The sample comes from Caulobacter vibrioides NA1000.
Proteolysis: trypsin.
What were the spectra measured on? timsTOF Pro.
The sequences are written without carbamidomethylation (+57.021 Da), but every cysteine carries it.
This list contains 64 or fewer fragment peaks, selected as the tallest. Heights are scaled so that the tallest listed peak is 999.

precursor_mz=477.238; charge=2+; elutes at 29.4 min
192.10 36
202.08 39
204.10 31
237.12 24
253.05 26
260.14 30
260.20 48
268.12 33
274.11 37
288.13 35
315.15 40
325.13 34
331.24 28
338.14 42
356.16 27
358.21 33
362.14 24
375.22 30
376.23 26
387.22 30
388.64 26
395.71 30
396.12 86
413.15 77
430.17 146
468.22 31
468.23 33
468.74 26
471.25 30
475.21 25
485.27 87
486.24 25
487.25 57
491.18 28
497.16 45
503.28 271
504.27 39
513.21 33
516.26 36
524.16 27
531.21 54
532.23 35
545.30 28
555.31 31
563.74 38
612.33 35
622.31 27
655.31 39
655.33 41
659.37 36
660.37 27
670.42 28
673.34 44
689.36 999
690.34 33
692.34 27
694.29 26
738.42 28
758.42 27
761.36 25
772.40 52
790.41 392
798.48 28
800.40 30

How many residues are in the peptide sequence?
Residues: 7.

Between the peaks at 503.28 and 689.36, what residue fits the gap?
The observed gap, 186.08, agrees with the residue mass of tryptophan (W), 186.08.

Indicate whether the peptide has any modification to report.
No.

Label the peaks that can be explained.
260.20: y2, 375.22: y3, 503.28: y4, 689.36: y5, 790.41: y6, 395.71: y6(2+), 694.29: b5, 485.27: y4-H2O, 772.40: y6-H2O, 237.12: a2, 468.23: p-H2O(2+), 430.17: int(WQD)

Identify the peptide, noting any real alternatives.
YTWQDLK, 99%